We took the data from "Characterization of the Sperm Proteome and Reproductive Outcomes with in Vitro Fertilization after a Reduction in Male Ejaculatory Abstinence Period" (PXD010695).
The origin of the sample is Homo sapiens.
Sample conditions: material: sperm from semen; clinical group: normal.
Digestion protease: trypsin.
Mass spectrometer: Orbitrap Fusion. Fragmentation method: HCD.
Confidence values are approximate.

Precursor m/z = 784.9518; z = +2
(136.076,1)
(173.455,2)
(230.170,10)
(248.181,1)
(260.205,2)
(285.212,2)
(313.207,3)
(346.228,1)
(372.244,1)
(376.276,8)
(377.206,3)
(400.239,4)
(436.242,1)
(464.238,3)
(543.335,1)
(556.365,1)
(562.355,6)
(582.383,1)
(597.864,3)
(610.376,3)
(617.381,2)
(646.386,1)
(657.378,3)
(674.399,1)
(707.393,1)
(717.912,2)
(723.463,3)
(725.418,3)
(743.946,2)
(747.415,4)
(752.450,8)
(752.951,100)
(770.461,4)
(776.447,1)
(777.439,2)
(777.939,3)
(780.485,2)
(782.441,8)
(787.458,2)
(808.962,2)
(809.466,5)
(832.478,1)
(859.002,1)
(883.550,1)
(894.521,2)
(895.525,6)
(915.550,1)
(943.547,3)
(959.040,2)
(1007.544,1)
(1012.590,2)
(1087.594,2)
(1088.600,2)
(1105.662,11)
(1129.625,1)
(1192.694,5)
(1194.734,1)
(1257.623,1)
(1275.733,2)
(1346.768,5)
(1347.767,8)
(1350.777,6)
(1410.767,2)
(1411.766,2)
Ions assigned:
136.076,Y immonium
230.170,tag ion
376.276,y1
377.206,b1
400.239,b2-CH4SO
436.242,a2
464.238,b2
562.355,y2
610.376,b4-CH4SO
723.463,b5-CH4SO
725.418,y3
752.951,precursor-CH4SO 2+
780.485,b6-CH4SO
782.441,y4
787.458,b5
895.525,y5
943.547,b7-CH4SO
1007.544,b7
1105.662,y7
1129.625,b8-CH4SO
1192.694,y8
Putative IDs:
#1 [+229.1629]-M[+15.9949]SPILGYWK[+229.1629]	0.99
Modified residues: a TMT 6/10/11-plex tag on the N-terminus, oxidation on M1 and a TMT 6/10/11-plex tag on K9
Molecular formula: C69[13C]8H119N13[15N]2O17S
Theoretical neutral mass: 1567.8838 Da
Mass error: +3.3 ppm
Matched intensity: 64%
Backbone bonds with an ion: 7 of 8
Protein match: Glutathione S-transferase class-mu 26 kDa isozyme (P08515)
Position in protein: 1-9
Neutral mass: 1567.889 Da
Residues the ladder does not order: P3-I4